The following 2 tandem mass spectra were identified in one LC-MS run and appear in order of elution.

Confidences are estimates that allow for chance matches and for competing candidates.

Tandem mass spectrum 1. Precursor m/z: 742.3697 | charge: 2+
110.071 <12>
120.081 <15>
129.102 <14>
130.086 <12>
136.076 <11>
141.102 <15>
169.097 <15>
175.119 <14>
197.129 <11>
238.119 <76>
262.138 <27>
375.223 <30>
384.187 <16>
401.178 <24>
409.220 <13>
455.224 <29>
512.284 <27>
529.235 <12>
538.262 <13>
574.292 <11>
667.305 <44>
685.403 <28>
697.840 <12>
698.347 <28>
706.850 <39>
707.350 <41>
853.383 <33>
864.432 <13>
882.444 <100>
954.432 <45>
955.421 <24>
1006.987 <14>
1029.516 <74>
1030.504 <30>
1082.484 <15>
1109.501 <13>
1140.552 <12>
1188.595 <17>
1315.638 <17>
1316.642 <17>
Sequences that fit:
- APGTQFPSWHLDK | firm, 99%
Assignments:
- imm H, 110.071
- imm F, 120.081
- y1-H2O, 129.102
- y1-NH3, 130.086
- a2, 141.102
- b2, 169.097
- y2, 262.138
- y3, 375.223
- int. PGTQ, 384.187
- b5, 455.224
- y4, 512.284
- y12-H2O^2, 697.840
- y12^2, 706.850
- y12^2 M+1, 707.350
- y7-H2O, 864.432
- y7, 882.444
- b9-NH3, 955.421
- y8, 1029.516
- y9-NH3, 1140.552
- y11, 1315.638
- y11 M+1, 1316.642

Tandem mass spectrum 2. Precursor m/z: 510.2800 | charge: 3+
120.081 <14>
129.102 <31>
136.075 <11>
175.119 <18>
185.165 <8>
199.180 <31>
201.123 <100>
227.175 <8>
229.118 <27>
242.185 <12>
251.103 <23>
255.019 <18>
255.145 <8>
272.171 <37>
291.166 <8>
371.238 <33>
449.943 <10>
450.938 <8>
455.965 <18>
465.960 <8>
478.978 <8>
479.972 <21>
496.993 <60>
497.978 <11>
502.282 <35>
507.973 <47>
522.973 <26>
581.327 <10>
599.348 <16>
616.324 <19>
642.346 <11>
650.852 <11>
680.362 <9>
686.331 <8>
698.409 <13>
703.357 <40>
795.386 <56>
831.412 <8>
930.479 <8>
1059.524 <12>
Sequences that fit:
- DILKEVQSNMVPR | good, 90%
Assignments:
- y1, 175.119
- int. IL-CO, 199.180
- a2, 201.123
- int. IL, 227.175
- b2, 229.118
- int. LK, 242.185
- y2-NH3, 255.145
- y2, 272.171
- b5-H2O^2, 291.166
- y3, 371.238
- y4, 502.282
- b5-H2O, 581.327
- b5, 599.348
- y5, 616.324
- y11-NH3^2, 642.346
- y11^2, 650.852
- y6-NH3, 686.331
- b6, 698.409
- y6, 703.357
- y7, 831.412
- y8, 930.479
- y9, 1059.524

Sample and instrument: The sample analysed here came from Homo sapiens. Peptides were produced with trypsin as the protease. Fragmentation technique: HCD.